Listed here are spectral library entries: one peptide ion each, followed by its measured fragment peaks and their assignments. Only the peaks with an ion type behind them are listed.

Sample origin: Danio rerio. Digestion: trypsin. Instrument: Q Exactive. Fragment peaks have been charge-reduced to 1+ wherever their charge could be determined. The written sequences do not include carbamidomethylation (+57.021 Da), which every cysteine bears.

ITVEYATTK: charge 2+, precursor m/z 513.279
102.055 : 23 = E immonium
129.102 : 90 = y1-H2O
130.086 : 44 = y1-NH3
136.076 : 100 = Y immonium
147.113 : 94 = y1
187.144 : 47 = a2
197.128 : 30 = b2-H2O
215.139 : 30 = b2
583.305 : 18 = y5
712.350 : 19 = y6
760.381 : 19 = b7-H2O
778.391 : 61 = b7
811.419 : 39 = y7
912.467 : 26 = y8
Estimated probability: 0.99

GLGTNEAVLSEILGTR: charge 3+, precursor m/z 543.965
102.055 : 22 = E immonium
143.118 : 58 = a2
171.113 : 23 = b2
173.128 : 11 = internal LS-CO
175.119 : 35 = y1
183.113 : 10 = internal LS-H2O
185.165 : 29 = internal VL-CO
201.123 : 11 = internal LS
213.160 : 14 = internal VL
217.081 : 13 = internal SE
244.093 : 12 = internal NE
315.130 : 12 = internal NEA
333.187 : 100 = y3
446.272 : 96 = y4
559.358 : 47 = y5
626.272 : 10 = b7-NH3
688.394 : 18 = y6
701.886 : 10 = y13 2+
725.352 : 10 = b8-NH3
742.374 : 10 = b8
775.429 : 68 = y7
888.511 : 35 = y8
Estimated probability: 0.99

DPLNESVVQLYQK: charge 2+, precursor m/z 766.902
101.071 : 15 = Q immonium
129.102 : 24 = y1-H2O
130.086 : 17 = y1-NH3
136.076 : 52 = Y immonium
147.113 : 35 = y1
183.149 : 25 = internal PL-CO
185.092 : 85 = a2
211.144 : 17 = internal PL
213.087 : 100 = b2
228.134 : 31 = internal LN
244.093 : 19 = internal NE
257.161 : 19 = y2-H2O
258.145 : 29 = y2-NH3
275.171 : 27 = y2
292.130 : 18 = internal YQ
308.160 : 29 = b3-H2O
325.187 : 17 = internal PLN
326.170 : 61 = b3
423.187 : 13 = b4-NH3
438.234 : 64 = y3
440.214 : 31 = b4
454.230 : 16 = internal PLNE
551.317 : 50 = y4
552.228 : 13 = b5-NH3
569.253 : 32 = b5
662.353 : 21 = y5-NH3
679.378 : 47 = y5
758.390 : 12 = p-NH3 2+
778.445 : 69 = y6
877.512 : 23 = y7
964.546 : 85 = y8
1093.585 : 57 = y9
1207.629 : 92 = y10
1320.714 : 15 = y11
Estimated probability: 0.99

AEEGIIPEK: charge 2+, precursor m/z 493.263
102.055 : 27 = E immonium
129.102 : 14 = y1-H2O
130.086 : 10 = y1-NH3
143.117 : 6 = internal GI-CO
147.113 : 21 = y1
159.076 : 4 = internal EG-CO
169.061 : 6 = internal EG-H2O
171.113 : 4 = internal GI
173.092 : 62 = a2
187.071 : 13 = internal EG
199.108 : 5 = internal PE-CO
201.087 : 43 = b2
227.102 : 13 = internal PE
258.145 : 5 = y2-H2O
276.155 : 5 = y2
300.155 : 9 = internal EGI
355.196 : 4 = y3-H2O
373.208 : 100 = y3
486.291 : 14 = y4
656.395 : 15 = y6
785.438 : 20 = y7
Estimated probability: 0.99

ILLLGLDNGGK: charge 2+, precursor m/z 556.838
129.102 : 14 = y1-H2O
130.086 : 8 = y1-NH3
147.113 : 14 = y1
199.180 : 100 = a2
227.175 : 92 = b2
261.156 : 7 = y3
340.259 : 22 = b3
358.174 : 6 = y4-NH3
375.199 : 15 = y4
490.226 : 10 = y5
603.305 : 6 = y6
660.330 : 67 = y7
773.415 : 38 = y8
886.502 : 48 = y9
999.577 : 7 = y10
Estimated probability: 0.99